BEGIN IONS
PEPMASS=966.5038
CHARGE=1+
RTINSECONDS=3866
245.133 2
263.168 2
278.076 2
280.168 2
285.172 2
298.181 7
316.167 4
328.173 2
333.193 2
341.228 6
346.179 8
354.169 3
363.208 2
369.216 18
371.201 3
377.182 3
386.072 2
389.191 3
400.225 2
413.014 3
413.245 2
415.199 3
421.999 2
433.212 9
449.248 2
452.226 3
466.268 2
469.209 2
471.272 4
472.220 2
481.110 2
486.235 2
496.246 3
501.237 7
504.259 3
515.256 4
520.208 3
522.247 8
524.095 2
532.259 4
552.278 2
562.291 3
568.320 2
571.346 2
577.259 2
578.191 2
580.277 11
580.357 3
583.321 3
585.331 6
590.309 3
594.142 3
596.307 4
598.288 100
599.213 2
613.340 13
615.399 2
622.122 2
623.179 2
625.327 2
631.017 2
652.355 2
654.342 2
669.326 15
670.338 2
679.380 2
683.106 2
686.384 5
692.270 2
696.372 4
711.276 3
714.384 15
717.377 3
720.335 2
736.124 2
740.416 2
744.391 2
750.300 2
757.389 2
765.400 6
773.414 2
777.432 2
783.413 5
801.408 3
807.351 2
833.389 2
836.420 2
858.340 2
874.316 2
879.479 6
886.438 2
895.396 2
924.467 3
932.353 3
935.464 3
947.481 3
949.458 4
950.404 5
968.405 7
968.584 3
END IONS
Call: SPLAPFTSF (99%)
Chemical formula: C47H67N9O13 | Precursor mass error: +11.1 ppm | Bonds covered: 7 of 8 | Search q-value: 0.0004 | Order taken from the database: P2-L3
Identified fragments: {"y3": 354.169, "y4": 501.237, "y5": 598.288, "y6": 669.326, "y8": 879.479, "b3": 298.181, "b4": 369.216, "b5": 466.268, "b6": 613.340, "b7": 714.384, "b8": 801.408, "y5-18": 580.277, "b7-18": 696.372, "b8-18": 783.413, "a7": 686.384, "a8": 773.414, "precursor-17": 949.458, "internal-PF": 245.133, "internal-APF": 316.167, "internal-PFT-18": 328.173, "internal-PFT": 346.179, "internal-PFTS": 433.212, "y6 iso1": 670.338}

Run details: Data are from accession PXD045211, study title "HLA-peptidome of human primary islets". Organism(s): Homo sapiens. No protease digestion was performed before the peptides were measured. Instrument of acquisition: timsTOF SCP.